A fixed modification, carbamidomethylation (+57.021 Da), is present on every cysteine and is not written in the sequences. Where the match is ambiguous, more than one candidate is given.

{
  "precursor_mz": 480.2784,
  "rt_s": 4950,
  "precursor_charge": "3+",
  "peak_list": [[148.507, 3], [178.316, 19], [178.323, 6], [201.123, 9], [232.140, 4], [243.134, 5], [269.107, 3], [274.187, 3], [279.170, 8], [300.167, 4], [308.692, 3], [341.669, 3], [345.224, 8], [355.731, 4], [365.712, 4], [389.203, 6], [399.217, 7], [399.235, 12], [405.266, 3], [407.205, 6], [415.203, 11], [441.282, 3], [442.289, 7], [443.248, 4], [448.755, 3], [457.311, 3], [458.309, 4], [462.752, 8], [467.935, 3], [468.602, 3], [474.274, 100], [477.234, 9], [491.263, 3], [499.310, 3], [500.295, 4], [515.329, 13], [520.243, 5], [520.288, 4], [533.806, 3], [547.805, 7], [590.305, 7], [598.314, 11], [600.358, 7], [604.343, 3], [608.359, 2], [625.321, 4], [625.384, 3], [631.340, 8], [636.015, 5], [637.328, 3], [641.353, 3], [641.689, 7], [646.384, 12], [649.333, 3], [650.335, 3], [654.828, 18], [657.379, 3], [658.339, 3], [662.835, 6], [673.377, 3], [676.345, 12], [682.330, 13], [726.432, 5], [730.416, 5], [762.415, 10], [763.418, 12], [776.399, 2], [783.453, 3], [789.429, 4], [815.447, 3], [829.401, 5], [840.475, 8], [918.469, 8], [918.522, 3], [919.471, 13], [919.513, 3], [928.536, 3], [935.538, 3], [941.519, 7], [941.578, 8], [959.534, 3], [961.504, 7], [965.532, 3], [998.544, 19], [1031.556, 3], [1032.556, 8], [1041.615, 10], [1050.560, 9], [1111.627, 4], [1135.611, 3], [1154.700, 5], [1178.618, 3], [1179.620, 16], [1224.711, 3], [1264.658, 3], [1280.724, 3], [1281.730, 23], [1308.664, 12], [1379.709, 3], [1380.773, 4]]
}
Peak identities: 232.14 y2, 269.11 b2, 308.69 y6^2, 345.22 y3, 365.71 y8^2, 399.22 c3, 441.28 y4-NH3, 442.29 z4, 458.31 y4, 462.75 b9^2, 474.27 prec-H2O^3, 491.26 b10^2, 499.31 z5, 515.33 y5, 547.81 b11^2, 600.36 z6, 604.34 b12^2, 608.36 b5, 625.38 c5, 646.38 z13^2, 657.38 z7, 726.43 c6, 730.42 y8, 783.45 c7, 815.45 z9, 840.48 c8, 928.54 z10, 941.52 c9, 998.54 c10, 1041.62 z11, 1111.63 c11, 1154.70 z12, 1224.71 c12, 1280.72 c13-H, 1281.73 c13
Best hit: MHILLTGGTGLIGR
How sure: 0.98
Alternatives: nothing close
Elemental formula: C63H111N19O17S | Calculated monoisotopic mass: 1437.8126 Da | Mass error: +0.5 ppm | Share of listed intensity explained: 43% | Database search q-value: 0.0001 | Neutral mass: 1437.813 Da | Residues the ladder does not order: none

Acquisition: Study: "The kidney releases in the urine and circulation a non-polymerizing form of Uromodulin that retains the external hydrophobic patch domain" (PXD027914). Conditions of this sample: organism: Homo sapiens; method: Orbitrap Fusion Lumos, trypsin digest, EThcD. The digest was prepared with trypsin. Precursors were fragmented using EThcD.